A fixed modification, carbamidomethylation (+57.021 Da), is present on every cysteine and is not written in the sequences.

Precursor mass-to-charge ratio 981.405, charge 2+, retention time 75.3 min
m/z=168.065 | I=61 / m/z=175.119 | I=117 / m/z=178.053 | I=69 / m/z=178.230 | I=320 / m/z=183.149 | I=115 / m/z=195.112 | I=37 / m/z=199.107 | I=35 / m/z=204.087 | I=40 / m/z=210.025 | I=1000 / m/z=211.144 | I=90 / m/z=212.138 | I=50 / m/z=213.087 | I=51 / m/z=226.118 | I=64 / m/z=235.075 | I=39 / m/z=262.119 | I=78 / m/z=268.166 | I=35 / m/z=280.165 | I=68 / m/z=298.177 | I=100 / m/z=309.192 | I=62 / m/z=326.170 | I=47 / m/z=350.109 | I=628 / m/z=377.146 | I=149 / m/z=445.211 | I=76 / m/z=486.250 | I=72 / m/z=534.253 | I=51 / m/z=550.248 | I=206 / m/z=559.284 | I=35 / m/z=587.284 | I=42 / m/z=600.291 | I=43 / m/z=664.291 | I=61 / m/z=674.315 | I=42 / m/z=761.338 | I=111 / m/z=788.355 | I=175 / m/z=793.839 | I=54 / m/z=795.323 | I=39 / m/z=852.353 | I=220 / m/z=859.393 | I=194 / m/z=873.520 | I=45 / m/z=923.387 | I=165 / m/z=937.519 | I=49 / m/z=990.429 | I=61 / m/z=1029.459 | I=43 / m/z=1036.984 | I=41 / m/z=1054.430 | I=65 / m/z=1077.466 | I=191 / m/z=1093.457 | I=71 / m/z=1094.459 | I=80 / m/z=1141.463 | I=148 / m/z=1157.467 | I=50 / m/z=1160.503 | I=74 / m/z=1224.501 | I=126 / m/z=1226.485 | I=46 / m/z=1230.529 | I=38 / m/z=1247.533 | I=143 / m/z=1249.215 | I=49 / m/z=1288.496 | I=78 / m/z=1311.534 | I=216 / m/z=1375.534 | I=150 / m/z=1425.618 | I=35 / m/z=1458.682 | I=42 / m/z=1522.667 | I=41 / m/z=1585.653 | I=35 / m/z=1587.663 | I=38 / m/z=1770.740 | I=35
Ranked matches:
- FNDPLSM(+15.99)SMAGMNPMM(+15.99)R | 50%
- FNDPLSM(+15.99)SMAGMNPM(+15.99)MR | 50%
Too few site-determining ions to place the modification firmly.
Annotated peaks, assuming the first:
m/z=168.065 | I=61 | assignment=unknown / m/z=175.119 | I=117 | assignment=y1 / m/z=178.053 | I=69 | assignment=unknown / m/z=178.230 | I=320 | assignment=unknown / m/z=183.149 | I=115 | assignment=unknown / m/z=195.112 | I=37 | assignment=unknown / m/z=199.107 | I=35 | assignment=unknown / m/z=204.087 | I=40 | assignment=unknown / m/z=210.025 | I=1000 | assignment=unknown / m/z=211.144 | I=90 | assignment=unknown / m/z=212.138 | I=50 | assignment=unknown / m/z=213.087 | I=51 | assignment=unknown / m/z=226.118 | I=64 | assignment=unknown / m/z=235.075 | I=39 | assignment=unknown / m/z=262.119 | I=78 | assignment=b2 / m/z=268.166 | I=35 | assignment=unknown / m/z=280.165 | I=68 | assignment=int. PLS-H2O / m/z=298.177 | I=100 | assignment=int. PLS / m/z=309.192 | I=62 | assignment=unknown / m/z=326.170 | I=47 | assignment=int. DPL / m/z=350.109 | I=628 | assignment=unknown / m/z=377.146 | I=149 | assignment=b3 / m/z=445.211 | I=76 | assignment=int. PLSM(+15.99) / m/z=486.250 | I=72 | assignment=y4-CH4SO / m/z=534.253 | I=51 | assignment=unknown / m/z=550.248 | I=206 | assignment=y4 / m/z=559.284 | I=35 | assignment=a5 / m/z=587.284 | I=42 | assignment=b5 / m/z=600.291 | I=43 | assignment=y5-CH4SO / m/z=664.291 | I=61 | assignment=y5 / m/z=674.315 | I=42 | assignment=b6 / m/z=761.338 | I=111 | assignment=unknown / m/z=788.355 | I=175 | assignment=y7-CH4SO / m/z=793.839 | I=54 | assignment=unknown / m/z=795.323 | I=39 | assignment=unknown / m/z=852.353 | I=220 | assignment=y7 / m/z=859.393 | I=194 | assignment=y8-CH4SO / m/z=873.520 | I=45 | assignment=unknown / m/z=923.387 | I=165 | assignment=y8 / m/z=937.519 | I=49 | assignment=unknown / m/z=990.429 | I=61 | assignment=y9-CH4SO / m/z=1029.459 | I=43 | assignment=unknown / m/z=1036.984 | I=41 | assignment=unknown / m/z=1054.430 | I=65 | assignment=y9 / m/z=1077.466 | I=191 | assignment=y10-CH4SO / m/z=1093.457 | I=71 | assignment=unknown / m/z=1094.459 | I=80 | assignment=unknown / m/z=1141.463 | I=148 | assignment=y10 / m/z=1157.467 | I=50 | assignment=unknown / m/z=1160.503 | I=74 | assignment=unknown / m/z=1224.501 | I=126 | assignment=y11-CH4SO / m/z=1226.485 | I=46 | assignment=unknown / m/z=1230.529 | I=38 | assignment=unknown / m/z=1247.533 | I=143 | assignment=unknown / m/z=1249.215 | I=49 | assignment=unknown / m/z=1288.496 | I=78 | assignment=y11 / m/z=1311.534 | I=216 | assignment=y12-CH4SO / m/z=1375.534 | I=150 | assignment=y12 / m/z=1425.618 | I=35 | assignment=unknown / m/z=1458.682 | I=42 | assignment=unknown / m/z=1522.667 | I=41 | assignment=unknown / m/z=1585.653 | I=35 | assignment=unknown / m/z=1587.663 | I=38 | assignment=unknown / m/z=1770.740 | I=35 | assignment=unknown

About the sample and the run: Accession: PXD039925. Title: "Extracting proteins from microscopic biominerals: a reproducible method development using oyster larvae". The sample was obtained from Magallana hongkongensis. Method development for extracting proteins from microscopic biominerals, using the larval shells of the Hong Kong oyster. Shell proteins were extracted and analysed by bottom-up proteomics to establish a reproducible workflow. Larval shell proteins resuspended in 8 M urea, reduced with TCEP, alkylated with iodoacetamide, quenched with DTT, trypsin digested, C18 desalted; nanoLC (Ultimate 3000) with Orbitrap Fusion Lumos MS/MS. Sample details: material: larval shell; time: larva. Proteins were digested with trypsin. Instrument = Orbitrap Fusion Lumos; fragmentation = HCD.